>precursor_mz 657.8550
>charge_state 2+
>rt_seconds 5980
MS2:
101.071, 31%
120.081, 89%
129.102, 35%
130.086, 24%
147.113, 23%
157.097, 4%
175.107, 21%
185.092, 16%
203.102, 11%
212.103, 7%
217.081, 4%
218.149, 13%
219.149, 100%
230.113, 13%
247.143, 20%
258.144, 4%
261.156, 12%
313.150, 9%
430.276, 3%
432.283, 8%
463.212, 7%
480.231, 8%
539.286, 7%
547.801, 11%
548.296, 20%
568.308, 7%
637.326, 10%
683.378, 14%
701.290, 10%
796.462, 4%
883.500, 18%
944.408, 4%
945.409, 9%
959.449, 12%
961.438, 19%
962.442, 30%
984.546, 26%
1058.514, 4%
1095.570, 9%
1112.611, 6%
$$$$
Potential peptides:
* TTQTSINHTLAK [high, 99%]
Theoretical neutral mass: 1313.6939 Da | Precursor error: +1.2 ppm | Bond coverage: 8 of 11 | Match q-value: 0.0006
Explained peaks: 101.071 imm(Q); 129.102 y1-H2O; 130.086 y1-NH3; 147.113 y1; 175.107 a2; 185.092 b2-H2O; 203.102 b2; 218.149 y2; 313.150 b3-H2O; 432.283 y4; 547.801 y10-H2O²⁺; 548.296 y10-NH3²⁺; 683.378 y6; 796.462 y7; 883.500 y8; 984.546 y9; 1095.570 y10-NH3; 1112.611 y10

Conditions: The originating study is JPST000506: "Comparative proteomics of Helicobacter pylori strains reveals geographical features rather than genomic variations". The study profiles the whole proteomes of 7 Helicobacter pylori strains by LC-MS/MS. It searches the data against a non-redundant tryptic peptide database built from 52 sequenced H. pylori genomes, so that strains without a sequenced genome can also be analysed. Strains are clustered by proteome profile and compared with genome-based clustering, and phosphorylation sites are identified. Conditions of this sample: organism: Helicobacter pylori. Digestion: trypsin.